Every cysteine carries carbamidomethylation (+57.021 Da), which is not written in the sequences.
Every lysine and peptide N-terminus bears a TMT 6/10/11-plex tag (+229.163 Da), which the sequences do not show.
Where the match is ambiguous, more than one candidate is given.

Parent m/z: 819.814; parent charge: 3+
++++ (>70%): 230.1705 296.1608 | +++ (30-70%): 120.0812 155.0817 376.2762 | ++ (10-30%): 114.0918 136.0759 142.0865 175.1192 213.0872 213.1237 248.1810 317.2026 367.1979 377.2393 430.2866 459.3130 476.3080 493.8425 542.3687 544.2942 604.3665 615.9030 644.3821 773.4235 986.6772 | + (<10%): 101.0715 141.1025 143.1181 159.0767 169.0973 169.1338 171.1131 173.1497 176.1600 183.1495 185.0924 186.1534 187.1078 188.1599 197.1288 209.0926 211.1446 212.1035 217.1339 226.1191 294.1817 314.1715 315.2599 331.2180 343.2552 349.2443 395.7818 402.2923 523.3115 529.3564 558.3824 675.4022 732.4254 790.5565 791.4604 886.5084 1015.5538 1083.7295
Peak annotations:
376.28	y1
790.56	y3
395.78	y3(2+)
986.68	y5
493.84	y5(2+)
1083.73	y6
542.37	y6(2+)
615.90	y7(2+)
317.20	b1
430.29	b2
529.36	b3
644.38	b4
773.42	b5
886.51	b6
1015.55	b7
402.29	a2
294.18	PPV internal
120.08	F immonium
230.17	tag ion
Interpretation: SIVDELEPDFPPVGKK
Match probability: 0.99
Modifications: only the fixed ones | Calculated mass: 2456.4135 Da | Backbone bonds with an ion: 12 of 15 | Organism: Emiliania huxleyi

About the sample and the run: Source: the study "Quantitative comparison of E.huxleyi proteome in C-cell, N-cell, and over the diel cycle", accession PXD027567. The material is from Emiliania huxleyi. Protein cleavage by trypsin. The peptide ions were fragmented by HCD; the mass spectrometer was Q Exactive HF.